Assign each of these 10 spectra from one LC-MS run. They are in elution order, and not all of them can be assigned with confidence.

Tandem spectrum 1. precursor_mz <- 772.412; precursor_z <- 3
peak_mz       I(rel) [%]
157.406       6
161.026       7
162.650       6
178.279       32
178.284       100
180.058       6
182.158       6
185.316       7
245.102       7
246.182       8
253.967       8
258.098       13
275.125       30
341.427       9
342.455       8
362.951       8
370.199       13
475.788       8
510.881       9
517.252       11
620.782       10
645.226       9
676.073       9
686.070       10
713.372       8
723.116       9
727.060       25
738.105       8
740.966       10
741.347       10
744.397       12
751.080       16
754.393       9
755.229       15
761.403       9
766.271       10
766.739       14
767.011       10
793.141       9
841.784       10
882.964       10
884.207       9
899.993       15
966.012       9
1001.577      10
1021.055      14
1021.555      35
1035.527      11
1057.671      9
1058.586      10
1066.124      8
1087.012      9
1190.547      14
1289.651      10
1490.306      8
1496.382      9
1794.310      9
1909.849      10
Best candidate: HHIEPVVTISHYEM[+15.9949]PLGLVK
Posterior probability: 0.90
Runners-up: none
PTMs: oxidation on M14
Peaks accounted for:
246.182: y2
1289.651: y11
899.993: y16++
1021.055: y18++
275.125: b2
517.252: b4
713.372: b6
1035.527: b18++
370.199: b3-H2O
751.080: parent-CH4SO+++
766.739: parent-NH3+++

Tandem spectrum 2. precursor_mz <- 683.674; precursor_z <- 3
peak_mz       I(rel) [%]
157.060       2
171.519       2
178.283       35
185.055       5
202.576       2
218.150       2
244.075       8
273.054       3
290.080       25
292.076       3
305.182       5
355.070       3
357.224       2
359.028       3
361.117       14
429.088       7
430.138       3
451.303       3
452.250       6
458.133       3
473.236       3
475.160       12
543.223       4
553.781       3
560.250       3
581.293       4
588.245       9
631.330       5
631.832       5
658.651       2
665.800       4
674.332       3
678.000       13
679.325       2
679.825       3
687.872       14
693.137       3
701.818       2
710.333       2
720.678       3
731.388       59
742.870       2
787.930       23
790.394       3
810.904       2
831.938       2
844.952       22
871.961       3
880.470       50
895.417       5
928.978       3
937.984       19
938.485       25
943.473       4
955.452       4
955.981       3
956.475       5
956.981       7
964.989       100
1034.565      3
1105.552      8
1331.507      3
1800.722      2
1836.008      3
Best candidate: C[+71.0371]DANISLRPIGQEEFGTK
Posterior probability: 0.90
Runners-up: none
Peaks accounted for:
305.182: y3
452.250: y4
581.293: y5
710.333: y6
895.417: y8
1105.552: y10
631.330: y11++
687.872: y12++
731.388: y13++
787.930: y14++
844.952: y15++
880.470: y16++
937.984: y17++
290.080: b2
361.117: b3
475.160: b4
588.245: b5
871.961: y16-NH3++
928.978: y17-H2O++
458.133: b4-NH3
560.250: a5
678.000: parent-NH3+++
357.224: int. SLR
631.832: y11++ iso1
938.485: y17++ iso1

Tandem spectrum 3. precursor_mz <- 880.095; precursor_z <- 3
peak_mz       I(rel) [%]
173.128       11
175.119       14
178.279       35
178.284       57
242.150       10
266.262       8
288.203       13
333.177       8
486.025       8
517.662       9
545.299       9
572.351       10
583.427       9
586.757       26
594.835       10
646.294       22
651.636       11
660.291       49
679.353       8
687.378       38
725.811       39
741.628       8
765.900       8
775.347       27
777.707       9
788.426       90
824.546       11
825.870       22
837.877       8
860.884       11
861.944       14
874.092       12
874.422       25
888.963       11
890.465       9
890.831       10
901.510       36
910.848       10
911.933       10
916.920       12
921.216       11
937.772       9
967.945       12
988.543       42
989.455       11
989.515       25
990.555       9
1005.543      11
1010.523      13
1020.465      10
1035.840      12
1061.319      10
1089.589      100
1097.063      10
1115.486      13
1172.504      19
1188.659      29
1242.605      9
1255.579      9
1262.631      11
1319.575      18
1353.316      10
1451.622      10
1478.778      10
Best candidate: IM[+15.9949]VAGHM[+15.9949]DEVGFMVTSITDNGLLR
Posterior probability: 0.98
Runners-up: none
PTMs: oxidation on M2 and oxidation on M7
Peaks accounted for:
175.119: y1
288.203: y2
572.351: y5
687.378: y6
788.426: y7
901.510: y8
988.543: y9
1089.589: y10
545.299: y10++
1188.659: y11
594.835: y11++
1115.486: b10
1172.504: b11
586.757: b11++
1319.575: b12
660.291: b12++
725.811: b13++
775.347: b14++
825.870: b15++
1255.579: b12-CH4SO
916.920: b17-H2O++
874.092: parent-H2O+++
874.422: parent-NH3+++

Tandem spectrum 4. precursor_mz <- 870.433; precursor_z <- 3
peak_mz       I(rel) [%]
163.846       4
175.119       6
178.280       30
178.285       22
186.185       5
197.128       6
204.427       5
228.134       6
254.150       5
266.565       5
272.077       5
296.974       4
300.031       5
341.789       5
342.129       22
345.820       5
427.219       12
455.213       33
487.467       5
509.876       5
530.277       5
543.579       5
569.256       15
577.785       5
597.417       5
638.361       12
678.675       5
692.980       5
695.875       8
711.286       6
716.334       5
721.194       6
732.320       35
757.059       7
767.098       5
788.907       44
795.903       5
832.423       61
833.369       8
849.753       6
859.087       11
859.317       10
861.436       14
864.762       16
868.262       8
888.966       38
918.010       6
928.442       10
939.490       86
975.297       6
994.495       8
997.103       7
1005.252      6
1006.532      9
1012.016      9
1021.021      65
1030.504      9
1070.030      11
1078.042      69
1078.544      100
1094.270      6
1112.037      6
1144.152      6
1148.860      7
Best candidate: [-17.0265]-QTEINYTLSGEDRIENQFTVLR
Posterior probability: 0.99
Runners-up: none
PTMs: cyclisation to pyroglutamate on the N-terminus
Peaks accounted for:
175.119: y1
1006.532: y8
638.361: y10++
695.875: y11++
788.907: y13++
832.423: y14++
888.966: y15++
939.490: y16++
1021.021: y17++
1078.042: y18++
342.129: b3
455.213: b4
569.256: b5
732.320: b6
833.369: b7
1012.016: y17-H2O++
928.442: b8-H2O
427.219: a4
864.762: parent-NH3+++
228.134: int. IN
1078.544: y18++ iso1

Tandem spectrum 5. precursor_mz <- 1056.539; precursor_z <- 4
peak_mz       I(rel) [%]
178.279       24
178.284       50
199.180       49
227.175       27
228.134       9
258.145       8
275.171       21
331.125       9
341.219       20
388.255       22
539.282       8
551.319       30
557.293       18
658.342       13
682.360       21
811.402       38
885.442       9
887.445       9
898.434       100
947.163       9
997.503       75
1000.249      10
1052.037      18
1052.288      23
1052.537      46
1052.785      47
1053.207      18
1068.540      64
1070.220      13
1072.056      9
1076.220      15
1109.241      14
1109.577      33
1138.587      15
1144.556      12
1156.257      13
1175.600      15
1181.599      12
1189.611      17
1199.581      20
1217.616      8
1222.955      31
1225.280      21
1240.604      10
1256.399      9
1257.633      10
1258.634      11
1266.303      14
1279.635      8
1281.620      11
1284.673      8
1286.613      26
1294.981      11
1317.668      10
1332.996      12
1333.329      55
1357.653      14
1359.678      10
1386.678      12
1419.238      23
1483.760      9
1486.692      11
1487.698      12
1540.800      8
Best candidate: LINSETTQEQLEPIIEEIKKTDAIEASMAVSEMYLQK
Posterior probability: 0.99
Runners-up: none
PTMs: none
Peaks accounted for:
275.171: y2
388.255: y3
551.319: y4
682.360: y5
811.402: y6
898.434: y7
997.503: y8
1068.540: y9
1199.581: y10
1286.613: y11
1357.653: y12
1486.692: y13
1419.238: y25++
1483.760: y26++
1222.955: y32+++
1294.981: y34+++
1332.996: y35+++
227.175: b2
341.219: b3
557.293: b5
658.342: b6
887.445: b8
1144.556: b10
1257.633: b11
1386.678: b12
1052.537: b28+++
1076.220: b29+++
1109.241: b30+++
1359.678: b36+++
258.145: y2-NH3
539.282: b5-H2O
1240.604: b11-NH3
199.180: a2
1052.037: parent-H2O++++
1052.288: parent-NH3++++
228.134: int. IN
331.125: int. NSE
1109.577: b30+++ iso1
1258.634: b11 iso1
1333.329: y35+++ iso1
1487.698: y13 iso1

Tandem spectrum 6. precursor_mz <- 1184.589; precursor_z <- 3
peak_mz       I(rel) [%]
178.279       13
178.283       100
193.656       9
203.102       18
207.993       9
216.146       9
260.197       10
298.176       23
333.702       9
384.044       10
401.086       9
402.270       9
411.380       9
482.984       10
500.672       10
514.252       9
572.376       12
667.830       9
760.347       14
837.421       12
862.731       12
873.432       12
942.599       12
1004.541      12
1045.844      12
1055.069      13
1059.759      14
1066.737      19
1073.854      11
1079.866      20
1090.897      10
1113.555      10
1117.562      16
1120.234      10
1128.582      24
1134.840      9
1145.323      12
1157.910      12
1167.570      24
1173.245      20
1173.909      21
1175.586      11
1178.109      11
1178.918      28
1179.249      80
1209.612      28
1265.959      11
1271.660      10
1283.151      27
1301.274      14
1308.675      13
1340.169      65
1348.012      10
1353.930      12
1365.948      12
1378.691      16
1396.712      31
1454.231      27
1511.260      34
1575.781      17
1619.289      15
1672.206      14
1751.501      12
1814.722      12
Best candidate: TTISENNLNFYM[+15.9949]TAAAELLEDHDAVTVVAAAIK
Posterior probability: 0.90
Runners-up: none
PTMs: oxidation on M12
Peaks accounted for:
260.197: y2
402.270: y4
572.376: y6
942.599: y10
1209.612: y23++
1283.151: y24++
1340.169: y25++
1396.712: y26++
203.102: b2
760.347: b7
873.432: b8
298.176: b3-H2O
514.252: b5-H2O
1178.918: parent-NH3+++
1179.249: parent-NH3+++ iso1

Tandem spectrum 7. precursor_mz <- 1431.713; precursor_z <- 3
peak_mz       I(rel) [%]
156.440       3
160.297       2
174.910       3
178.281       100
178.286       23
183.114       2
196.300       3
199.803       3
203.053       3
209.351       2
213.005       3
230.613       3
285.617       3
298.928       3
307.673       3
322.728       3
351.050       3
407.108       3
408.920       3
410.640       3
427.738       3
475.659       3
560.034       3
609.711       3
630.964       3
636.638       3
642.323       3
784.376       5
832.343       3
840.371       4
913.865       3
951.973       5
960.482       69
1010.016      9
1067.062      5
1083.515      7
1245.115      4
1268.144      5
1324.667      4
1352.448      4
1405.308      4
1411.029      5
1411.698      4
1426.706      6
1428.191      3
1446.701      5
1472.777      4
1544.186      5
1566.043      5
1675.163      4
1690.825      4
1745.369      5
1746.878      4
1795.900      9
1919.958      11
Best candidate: LFNDTITNQELLELDC[+71.0371]DILVPAAIENQITEENAHNIR
Posterior probability: 0.60
Runners-up: none
Peaks accounted for:
1083.515: y9
1324.667: y11
784.376: y13++
1919.958: y17
960.482: y17++
1010.016: y18++
951.973: y17-NH3++

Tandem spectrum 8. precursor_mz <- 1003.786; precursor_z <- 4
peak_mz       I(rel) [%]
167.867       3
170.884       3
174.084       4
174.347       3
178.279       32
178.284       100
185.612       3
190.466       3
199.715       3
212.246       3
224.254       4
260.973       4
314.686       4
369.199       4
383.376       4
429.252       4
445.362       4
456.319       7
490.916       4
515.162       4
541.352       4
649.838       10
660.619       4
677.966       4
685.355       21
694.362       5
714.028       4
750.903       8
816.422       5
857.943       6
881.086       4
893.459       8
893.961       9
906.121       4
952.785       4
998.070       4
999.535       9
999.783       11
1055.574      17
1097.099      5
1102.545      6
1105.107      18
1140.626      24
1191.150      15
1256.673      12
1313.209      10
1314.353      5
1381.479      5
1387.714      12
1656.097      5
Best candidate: AMILAEKETDITALMTAVTEEAEASLNRTPELLPVLK
Posterior probability: 0.90
Runners-up: none
PTMs: none
Peaks accounted for:
456.319: y4
1055.574: y19++
1105.107: y20++
1140.626: y21++
1191.150: y22++
1256.673: y23++
1313.209: y24++
429.252: b4
1102.545: b10
1387.714: b13
694.362: b13++
750.903: b14++
816.422: b15++
649.838: b12-H2O++
685.355: b13-H2O++
857.943: b16-H2O++
893.459: b17-H2O++
999.535: parent-NH3++++
893.961: b17-H2O++ iso1
999.783: parent-NH3++++ iso1

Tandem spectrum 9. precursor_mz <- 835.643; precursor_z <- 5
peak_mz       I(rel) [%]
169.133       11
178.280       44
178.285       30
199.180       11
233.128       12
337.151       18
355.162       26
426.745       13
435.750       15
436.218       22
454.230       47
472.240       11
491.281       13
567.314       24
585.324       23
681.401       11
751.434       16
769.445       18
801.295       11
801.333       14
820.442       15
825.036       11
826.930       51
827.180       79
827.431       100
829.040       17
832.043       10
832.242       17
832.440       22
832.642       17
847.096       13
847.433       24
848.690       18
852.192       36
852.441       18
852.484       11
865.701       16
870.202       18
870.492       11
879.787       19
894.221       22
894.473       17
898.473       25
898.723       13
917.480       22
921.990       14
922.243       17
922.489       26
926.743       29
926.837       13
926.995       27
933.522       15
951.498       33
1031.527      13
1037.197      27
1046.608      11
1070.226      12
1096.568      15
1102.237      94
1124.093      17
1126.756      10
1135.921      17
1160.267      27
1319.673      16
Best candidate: EAATVIIATPVEQTLVM[+15.9949]LEELAHSGIEHELLITDVGSTK
Posterior probability: 0.90
Runners-up: none
PTMs: oxidation on M17
Peaks accounted for:
491.281: y5
820.442: y8
933.522: y9
1046.608: y10
879.787: y24+++
917.480: y25+++
1102.237: y30+++
1135.921: y31+++
472.240: b5
585.324: b6
769.445: b8
870.492: b9
355.162: b4-H2O
454.230: b5-H2O
567.314: b6-H2O
751.434: b8-H2O
852.484: b9-H2O
832.043: parent-H2O^5
832.242: parent-NH3^5
832.440: parent-NH3^5 iso1
832.642: parent-NH3^5 iso2

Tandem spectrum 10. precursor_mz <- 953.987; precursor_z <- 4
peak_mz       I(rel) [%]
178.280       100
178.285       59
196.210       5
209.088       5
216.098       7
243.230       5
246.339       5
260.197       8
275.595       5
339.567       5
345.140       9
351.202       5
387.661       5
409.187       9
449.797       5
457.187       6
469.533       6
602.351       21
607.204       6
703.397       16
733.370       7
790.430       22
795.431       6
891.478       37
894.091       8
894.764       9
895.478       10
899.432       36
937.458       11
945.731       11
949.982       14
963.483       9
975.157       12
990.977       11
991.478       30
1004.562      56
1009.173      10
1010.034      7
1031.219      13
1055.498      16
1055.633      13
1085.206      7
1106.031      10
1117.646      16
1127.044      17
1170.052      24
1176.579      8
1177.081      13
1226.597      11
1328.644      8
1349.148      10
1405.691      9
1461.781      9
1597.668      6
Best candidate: DSQM[+15.9949]EVNDLLQLVAHTISNQVTNEIITSTGGDLLK
Posterior probability: 0.90
Runners-up: none
PTMs: oxidation on M4
Peaks accounted for:
260.197: y2
602.351: y6
703.397: y7
790.430: y8
891.478: y9
1004.562: y10
1117.646: y11
1461.781: y14
607.204: b5
1127.044: b20++
1176.579: b21++
216.098: int. TGG
345.140: int. TNE
1177.081: b21++ iso1

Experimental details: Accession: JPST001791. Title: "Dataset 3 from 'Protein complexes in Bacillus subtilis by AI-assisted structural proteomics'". Sample organism: Bacillus subtilis subsp. subtilis str. 168. In-cell crosslinking mass spectrometry with the cleavable crosslinker DSSO was used to map protein-protein interactions in Bacillus subtilis. For this dataset the soluble proteome of crosslinked cells was separated by protein size exclusion chromatography into pools, each digested, with crosslinked peptides enriched and fractionated by cation exchange and peptide size exclusion chromatography before LC-MS; results were used to validate AlphaFold-Multimer models. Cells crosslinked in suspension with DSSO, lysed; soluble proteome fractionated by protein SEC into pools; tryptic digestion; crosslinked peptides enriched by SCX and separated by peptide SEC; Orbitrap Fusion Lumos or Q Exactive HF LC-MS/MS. Conditions of this sample: strain: 168; material: cells, soluble proteome; treatment: in-cell crosslinking with DSSO; extract: crosslinked peptides enriched by cation exchange and size exclusion chromatography. The digestion used trypsin. The measurements were made on Orbitrap Fusion Lumos.